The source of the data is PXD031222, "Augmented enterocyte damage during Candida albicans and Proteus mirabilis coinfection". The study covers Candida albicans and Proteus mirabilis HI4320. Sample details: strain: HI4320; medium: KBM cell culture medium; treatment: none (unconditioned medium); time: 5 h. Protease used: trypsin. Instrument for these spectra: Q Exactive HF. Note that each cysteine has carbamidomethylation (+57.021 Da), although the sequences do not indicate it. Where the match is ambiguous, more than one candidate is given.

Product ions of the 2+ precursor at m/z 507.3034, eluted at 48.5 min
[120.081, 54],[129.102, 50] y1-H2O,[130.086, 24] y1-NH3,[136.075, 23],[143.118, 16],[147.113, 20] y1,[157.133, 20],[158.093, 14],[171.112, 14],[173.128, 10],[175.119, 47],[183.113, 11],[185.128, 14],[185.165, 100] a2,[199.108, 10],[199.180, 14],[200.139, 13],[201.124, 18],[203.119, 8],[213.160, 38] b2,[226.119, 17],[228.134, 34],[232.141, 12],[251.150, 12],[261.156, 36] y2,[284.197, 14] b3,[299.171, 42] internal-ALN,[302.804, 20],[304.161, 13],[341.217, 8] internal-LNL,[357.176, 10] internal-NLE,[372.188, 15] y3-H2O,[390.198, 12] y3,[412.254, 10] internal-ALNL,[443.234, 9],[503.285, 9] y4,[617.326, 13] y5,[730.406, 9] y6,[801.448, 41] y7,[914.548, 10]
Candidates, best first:
* IVALNLENK [99%]
PTMs: none | Chemical formula: C45H80N12O14 | Bonds covered: 7 of 8 | Protein match: Lipopolysaccharide core biosynthesis glycosyl transferase (wabH, B4F126) | Residues: 250-258 | Organism: Proteus mirabilis | Residues the ladder does not order: I1-V2